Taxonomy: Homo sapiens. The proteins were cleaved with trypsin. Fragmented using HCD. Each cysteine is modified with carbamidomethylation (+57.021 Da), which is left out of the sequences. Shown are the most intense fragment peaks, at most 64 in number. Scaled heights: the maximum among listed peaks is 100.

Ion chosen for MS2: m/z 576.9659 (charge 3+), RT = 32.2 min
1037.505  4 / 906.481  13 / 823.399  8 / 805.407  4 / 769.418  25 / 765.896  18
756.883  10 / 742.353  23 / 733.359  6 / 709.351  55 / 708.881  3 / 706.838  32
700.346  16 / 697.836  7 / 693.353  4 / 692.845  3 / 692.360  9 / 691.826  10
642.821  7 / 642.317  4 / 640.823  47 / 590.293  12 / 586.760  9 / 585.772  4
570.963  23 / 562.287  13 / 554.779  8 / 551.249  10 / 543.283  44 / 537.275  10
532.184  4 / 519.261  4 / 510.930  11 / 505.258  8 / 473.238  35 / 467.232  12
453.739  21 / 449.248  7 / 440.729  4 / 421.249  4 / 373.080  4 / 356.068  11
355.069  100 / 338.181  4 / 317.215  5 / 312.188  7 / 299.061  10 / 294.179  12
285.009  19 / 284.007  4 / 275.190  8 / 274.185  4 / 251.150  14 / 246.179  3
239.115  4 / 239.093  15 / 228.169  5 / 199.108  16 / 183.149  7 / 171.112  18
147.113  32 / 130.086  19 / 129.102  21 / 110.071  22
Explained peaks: H immonium = 110.071; y1-H2O = 129.102; y1-NH3 = 130.086; y1 = 147.113; a2 = 171.112; b2 = 199.108; y2-H2O = 228.169; HT internal = 239.115; y2 = 246.179; LH internal = 251.150; b3-H2O = 294.179; b3 = 312.188; y3 = 317.215; b4 = 449.248; y8 2+ = 453.739; y13 3+ = 473.238; y14 3+ = 510.930; y9 2+ = 519.261; y15 3+ = 543.283; y10 2+ = 554.779; p-H2O 3+ = 570.963; b11 2+ = 585.772; y11 2+ = 590.293; y12 2+ = 640.823; b12 2+ = 642.317; b7 = 692.360; b13-H2O 2+ = 697.836; y13-H2O 2+ = 700.346; b13 2+ = 706.838; y13 2+ = 709.351; b14-H2O 2+ = 733.359; b14 2+ = 742.353; y14-H2O 2+ = 756.883; y14 2+ = 765.896; y7 = 769.418; b8-H2O = 805.407; b8 = 823.399; y8 = 906.481; y9 = 1037.505
Proposed sequence: TPLHTAAMHGH(+15.99)LEAVK (prob. 90%); or TPLHTAAM(+15.99)HGHLEAVK (prob. 5%)
The doubt is over which residue is modified.
Modifications: oxidation on H11
Calculated mass: 1727.8777 Da
Mass error: -1.1 ppm
Share of listed intensity explained: 69%
Protein match: Ankyrin repeat domain-containing protein 16 (ANKRD16, Q6P6B7)
Location: 173-188
Organism: Homo sapiens
Precursor neutral mass: 1727.876 Da